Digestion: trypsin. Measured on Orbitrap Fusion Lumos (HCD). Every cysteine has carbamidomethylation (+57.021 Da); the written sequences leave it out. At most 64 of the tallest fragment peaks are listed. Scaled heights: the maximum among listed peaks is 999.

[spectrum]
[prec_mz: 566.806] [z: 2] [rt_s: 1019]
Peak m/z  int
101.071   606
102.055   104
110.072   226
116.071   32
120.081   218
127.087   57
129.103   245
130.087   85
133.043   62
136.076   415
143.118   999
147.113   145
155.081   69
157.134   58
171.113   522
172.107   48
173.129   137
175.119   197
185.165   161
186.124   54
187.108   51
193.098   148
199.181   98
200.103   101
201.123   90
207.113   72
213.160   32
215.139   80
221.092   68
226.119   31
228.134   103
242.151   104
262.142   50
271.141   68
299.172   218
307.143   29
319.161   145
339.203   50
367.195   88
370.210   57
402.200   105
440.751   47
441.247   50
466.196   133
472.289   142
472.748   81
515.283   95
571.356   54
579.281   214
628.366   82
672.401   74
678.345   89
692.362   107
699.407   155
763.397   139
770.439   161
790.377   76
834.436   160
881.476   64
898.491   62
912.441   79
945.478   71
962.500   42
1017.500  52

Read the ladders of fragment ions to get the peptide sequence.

The neutral mass calculated from the precursor m/z 566.806 and charge 2+ is 1131.597 Da.

The y ions, taken from the C-terminus, build up from water plus a proton (19.018):
y1 147.113: +128.095 = K
y2 262.142: +115.029 = D
y3 319.161: +57.019 = G
y4 466.196: +147.035 = M(+15.99)
y5 579.281: +113.085 = L/I
y6 692.362: +113.081 = L/I
y7 763.397: +71.035 = A
y8 834.436: +71.039 = A
y9 962.500: +128.064 = Q
MH+ - last y ion: 170.10 = a gap (could be A + V, or G + L/I, in either order)

b series, N-terminal residue first, counted from a proton (1.007):
b2 171.113: +170.106 = a gap (could be A + V, or G + L/I, in either order)
b3 299.172: +128.059 = Q
b4 370.210: +71.038 = A
b5 441.247: +71.037 = A

Result: <gap 170.106>QAALLM(ox)GDK, incomplete where a mass is shown. Read L as L or I.

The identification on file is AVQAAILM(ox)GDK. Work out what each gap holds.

Gap 170.106 -> AV (170.106)
Calculated mass 1131.596 Da; observed 1131.597 Da.

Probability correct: 99%
Ions assigned:
  101.071 imm Q
  129.103 y1-H2O
  130.087 y1-NH3
  143.118 a2
  147.113 y1
  171.113 b2
  262.142 y2
  271.141 QAA internal
  299.172 b3
  319.161 y3
  370.210 b4
  402.200 y4-CH4SO
  441.247 b5
  466.196 y4
  472.748 y9-H2O++
  515.283 y5-CH4SO
  579.281 y5
  628.366 y6-CH4SO
  692.362 y6
  699.407 y7-CH4SO
  763.397 y7
  770.439 y8-CH4SO
  834.436 y8
  945.478 y9-NH3
  962.500 y9